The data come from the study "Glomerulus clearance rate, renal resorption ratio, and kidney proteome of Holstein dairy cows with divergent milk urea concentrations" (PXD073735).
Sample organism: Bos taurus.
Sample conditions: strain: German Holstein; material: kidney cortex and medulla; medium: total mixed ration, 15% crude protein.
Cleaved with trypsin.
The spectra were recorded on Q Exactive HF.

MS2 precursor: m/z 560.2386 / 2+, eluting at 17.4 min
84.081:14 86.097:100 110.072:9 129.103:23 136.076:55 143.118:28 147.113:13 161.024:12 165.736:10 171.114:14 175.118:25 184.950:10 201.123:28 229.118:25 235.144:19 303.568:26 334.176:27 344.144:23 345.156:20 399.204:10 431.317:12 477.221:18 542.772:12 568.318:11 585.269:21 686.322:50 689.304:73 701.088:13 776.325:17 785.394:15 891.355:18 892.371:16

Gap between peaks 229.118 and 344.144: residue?
The observed gap, 115.026, agrees with the residue mass of aspartate (D), 115.027.

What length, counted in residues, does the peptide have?
Number of residues: 9.

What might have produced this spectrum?
LDDSPDQC[+71.0371]R, high, 99%

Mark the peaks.
Imm-L/I = 86.097, y1 = 175.118, a2 = 201.123, b2 = 229.118, b3 = 344.144, y5++ = 345.156, y3 = 477.221, y5 = 689.304, y6 = 776.325, y7 = 891.355

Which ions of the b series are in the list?
b2 and b3.

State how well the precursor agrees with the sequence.
-3.2 ppm, based on a calculated m/z of 560.2404.